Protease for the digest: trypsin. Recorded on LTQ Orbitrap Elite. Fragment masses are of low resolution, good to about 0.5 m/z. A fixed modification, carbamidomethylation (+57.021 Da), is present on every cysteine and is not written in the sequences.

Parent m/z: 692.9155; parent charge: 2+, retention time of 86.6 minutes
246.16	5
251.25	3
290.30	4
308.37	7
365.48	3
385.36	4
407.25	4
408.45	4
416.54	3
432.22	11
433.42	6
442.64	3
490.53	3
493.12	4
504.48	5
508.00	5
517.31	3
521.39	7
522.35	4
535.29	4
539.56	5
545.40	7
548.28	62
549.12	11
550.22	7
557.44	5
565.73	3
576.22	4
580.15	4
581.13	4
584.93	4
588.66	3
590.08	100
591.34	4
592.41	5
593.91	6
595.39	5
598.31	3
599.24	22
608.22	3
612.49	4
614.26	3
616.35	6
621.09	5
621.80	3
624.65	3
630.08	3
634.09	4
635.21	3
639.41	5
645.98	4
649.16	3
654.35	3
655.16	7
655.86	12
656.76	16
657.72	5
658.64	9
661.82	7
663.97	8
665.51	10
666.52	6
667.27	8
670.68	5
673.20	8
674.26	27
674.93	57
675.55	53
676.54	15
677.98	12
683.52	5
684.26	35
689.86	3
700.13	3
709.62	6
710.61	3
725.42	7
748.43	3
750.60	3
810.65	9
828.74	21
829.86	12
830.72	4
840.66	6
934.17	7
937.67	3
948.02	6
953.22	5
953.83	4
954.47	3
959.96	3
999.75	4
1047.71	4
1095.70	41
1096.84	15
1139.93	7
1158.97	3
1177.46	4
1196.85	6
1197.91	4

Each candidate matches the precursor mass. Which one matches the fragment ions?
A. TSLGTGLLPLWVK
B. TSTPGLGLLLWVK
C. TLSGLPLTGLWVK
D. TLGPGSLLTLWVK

B = TSTPGLGLLLWVK.

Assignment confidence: very high, 99%
Fragment assignments: {"290.30": "b3", "432.22": "y3", "545.40": "y4", "548.28": "y10++", "557.44": "b6", "590.08": "y11-H2O++", "599.24": "y11++", "658.64": "y5", "684.26": "p-H2O++", "709.62": "b8-H2O", "710.61": "b8-H2O M+1", "810.65": "y7-H2O", "828.74": "y7", "829.86": "y7 M+1", "840.66": "b9", "953.83": "b10", "1095.70": "y10", "1096.84": "y10 M+1", "1139.93": "b11", "1196.85": "y11", "1197.91": "y11 M+1"}